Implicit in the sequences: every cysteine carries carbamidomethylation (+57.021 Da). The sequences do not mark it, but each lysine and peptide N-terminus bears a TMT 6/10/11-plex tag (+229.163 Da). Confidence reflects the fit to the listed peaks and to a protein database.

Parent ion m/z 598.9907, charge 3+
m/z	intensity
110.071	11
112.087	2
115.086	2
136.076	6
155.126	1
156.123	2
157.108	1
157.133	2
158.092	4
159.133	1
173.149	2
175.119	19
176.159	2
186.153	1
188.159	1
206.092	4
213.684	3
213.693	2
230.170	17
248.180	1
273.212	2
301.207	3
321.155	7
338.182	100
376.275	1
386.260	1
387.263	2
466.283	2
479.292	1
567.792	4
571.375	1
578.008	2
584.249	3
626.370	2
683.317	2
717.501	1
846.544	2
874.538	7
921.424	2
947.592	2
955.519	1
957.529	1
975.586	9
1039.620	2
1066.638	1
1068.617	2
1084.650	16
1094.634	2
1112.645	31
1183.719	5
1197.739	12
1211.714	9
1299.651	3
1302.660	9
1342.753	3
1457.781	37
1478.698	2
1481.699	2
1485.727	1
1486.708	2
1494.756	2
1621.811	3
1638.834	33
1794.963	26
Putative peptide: ASKETHVMDYR
Est. probability: 99%
Alternative assignments: nothing close
PTMs: only the fixed ones
Chemical formula: C72[13C]8H129N19[15N]2O23S
Calculated monoisotopic mass: 1793.9500 Da
Explained intensity: 74%
Cleavages seen: 8 of 10
Precursor neutral mass: 1793.950 Da
Stretches of unproven order: S2-E4
Fragment matches: 110.07 -> H immonium, 112.09 -> R-NH3 immonium, 136.08 -> Y immonium, 157.11 -> y1-H2O, 158.09 -> y1-NH3, 175.12 -> y1, 230.17 -> tag ion, 273.21 -> a1, 301.21 -> b1, 321.16 -> y2-NH3, 338.18 -> y2, 479.29 -> b5-H2O^2, 584.25 -> y4, 683.32 -> y5, 717.50 -> a3, 846.54 -> a4, 874.54 -> b4, 921.42 -> y7, 947.59 -> a5, 975.59 -> b5, 1084.65 -> a6, 1094.63 -> b6-H2O, 1112.65 -> b6, 1183.72 -> a7, 1211.71 -> b7, 1342.75 -> b8, 1457.78 -> b9, 1494.76 -> y10, 1794.96 -> precursor

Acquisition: Species: Homo sapiens. The sample: material: esophageal biopsy; multiplexed: Barrett's esophagus, paired adjacent normal and non-Barrett's control biopsies. The protease here was trypsin. Recorded on Q Exactive HF-X. The peak lists were processed by MaxQuant, which moves fragments of known charge to their 1+ m/z.